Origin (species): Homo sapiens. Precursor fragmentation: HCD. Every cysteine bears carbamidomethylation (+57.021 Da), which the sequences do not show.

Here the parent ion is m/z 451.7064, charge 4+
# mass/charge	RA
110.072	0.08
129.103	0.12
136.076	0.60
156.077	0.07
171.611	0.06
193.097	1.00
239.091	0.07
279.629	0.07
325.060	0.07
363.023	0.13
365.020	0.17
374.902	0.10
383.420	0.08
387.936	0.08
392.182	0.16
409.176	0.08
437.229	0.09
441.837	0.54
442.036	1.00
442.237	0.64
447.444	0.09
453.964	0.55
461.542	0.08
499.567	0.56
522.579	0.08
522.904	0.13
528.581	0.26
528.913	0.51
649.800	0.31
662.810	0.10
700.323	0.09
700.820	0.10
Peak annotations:
- imm(H), 110.072
- imm(Y), 136.076
- y1, 156.077
- a2, 193.097
- y4-H2O, 437.229
- y12^3, 499.567
- y13^3, 528.581
- y10^2, 649.800
- y11^2, 700.323
- y11^2 iso1, 700.820
Candidate: GYSPTHREEEYGKNH - 90%
Precursor error: -0.4 ppm
Protein: Filaggrin (FLG, P20930)
Residues: 163-177
Precursor neutral mass: 1802.796 Da